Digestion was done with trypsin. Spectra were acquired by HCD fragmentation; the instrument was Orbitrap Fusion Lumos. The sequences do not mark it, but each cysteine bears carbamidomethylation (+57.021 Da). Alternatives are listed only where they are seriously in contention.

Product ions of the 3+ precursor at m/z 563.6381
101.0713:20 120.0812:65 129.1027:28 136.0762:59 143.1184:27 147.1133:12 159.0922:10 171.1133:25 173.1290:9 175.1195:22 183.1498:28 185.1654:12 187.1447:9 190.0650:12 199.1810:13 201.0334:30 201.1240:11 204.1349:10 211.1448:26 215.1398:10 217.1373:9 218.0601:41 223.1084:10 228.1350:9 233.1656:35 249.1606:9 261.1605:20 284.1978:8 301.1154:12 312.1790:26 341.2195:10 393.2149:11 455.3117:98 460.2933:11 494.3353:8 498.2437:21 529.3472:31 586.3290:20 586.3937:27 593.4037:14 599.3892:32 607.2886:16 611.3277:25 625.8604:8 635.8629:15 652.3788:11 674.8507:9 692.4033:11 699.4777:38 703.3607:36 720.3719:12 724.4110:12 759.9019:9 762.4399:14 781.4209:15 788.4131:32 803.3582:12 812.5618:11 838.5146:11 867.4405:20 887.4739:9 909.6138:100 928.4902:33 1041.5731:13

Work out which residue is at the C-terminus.
R, that is, arginine.

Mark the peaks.
120.08 is imm. F | 136.08 is imm. Y | 703.36 is y12++ | 928.49 is y7 | 788.41 is y14++ | 143.12 is a2 | 171.11 is b2 | 175.12 is y1 | 781.42 is y6 | 1041.57 is y8 | 652.38 is y5 | 341.22 is b4 | 759.90 is y13++ | 674.85 is y11++ | 228.14 is int GIG | 284.20 is b3

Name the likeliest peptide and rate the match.
IGIGSGYIFETTFKR - 99%

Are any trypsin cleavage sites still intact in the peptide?
1 altogether: after K14.

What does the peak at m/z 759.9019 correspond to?
m/z 759.9019 is due to y13++, that is, the last 13 residues (IGSGYIFETTFKR), charge 2+.

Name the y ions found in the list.
y1, y5, y6, y7, y8, y11, y12, y13 and y14.

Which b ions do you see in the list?
b2, b3 and b4.